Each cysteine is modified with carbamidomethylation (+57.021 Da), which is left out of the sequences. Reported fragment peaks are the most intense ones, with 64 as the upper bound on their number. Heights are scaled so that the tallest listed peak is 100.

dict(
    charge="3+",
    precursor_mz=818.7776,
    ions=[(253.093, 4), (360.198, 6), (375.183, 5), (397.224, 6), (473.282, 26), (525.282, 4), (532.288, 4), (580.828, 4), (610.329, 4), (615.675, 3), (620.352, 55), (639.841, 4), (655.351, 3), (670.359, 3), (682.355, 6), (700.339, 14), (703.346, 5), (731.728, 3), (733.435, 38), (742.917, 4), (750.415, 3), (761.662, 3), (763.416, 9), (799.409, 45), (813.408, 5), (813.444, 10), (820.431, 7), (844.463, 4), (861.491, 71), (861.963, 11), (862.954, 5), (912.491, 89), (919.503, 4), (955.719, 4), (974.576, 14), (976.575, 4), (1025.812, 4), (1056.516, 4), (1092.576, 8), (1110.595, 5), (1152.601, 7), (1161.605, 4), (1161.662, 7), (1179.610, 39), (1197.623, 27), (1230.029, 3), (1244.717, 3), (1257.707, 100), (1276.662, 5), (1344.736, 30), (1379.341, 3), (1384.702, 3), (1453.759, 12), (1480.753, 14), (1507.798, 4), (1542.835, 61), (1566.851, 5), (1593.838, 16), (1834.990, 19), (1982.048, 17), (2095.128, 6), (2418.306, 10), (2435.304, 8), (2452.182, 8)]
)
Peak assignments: y3 at 360.198, y4 at 473.282, y5 at 620.352, y6 at 733.435, y7 at 861.491, y8 at 974.576, y9++ at 580.828, y10 at 1257.707, y11 at 1344.736, y13 at 1542.835, b6 at 700.339, b7 at 799.409, b8 at 912.491, b10 at 1110.595, b11 at 1197.623, b13 at 1480.753, b14 at 1593.838, b16 at 1834.990, b17 at 1982.048, b18 at 2095.128, y7-NH3 at 844.463, y13-NH3++ at 763.416, b10-H2O at 1092.576, b11-H2O at 1179.610, b12-H2O at 1276.662, int. PWL at 397.224, int. PWLQ at 525.282, int. PTSPWL at 682.355
Plausible peptides: {"RPSPFDVLPTSPWLQLFINAR": 0.99}
Modified residues: none
Molecular formula: C116H176N30O29
Calculated mass: 2453.3219 Da
Precursor error: -4.5 ppm
Bond coverage: 12 of 20
Termini: one end was not made by the enzyme

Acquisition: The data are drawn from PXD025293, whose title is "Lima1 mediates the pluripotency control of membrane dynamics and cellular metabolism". Sample from Mus musculus. The sample was digested using trypsin. Data acquired on timsTOF Pro. Fragment m/z values are singly charged equivalents where a charge could be assigned, and as recorded otherwise.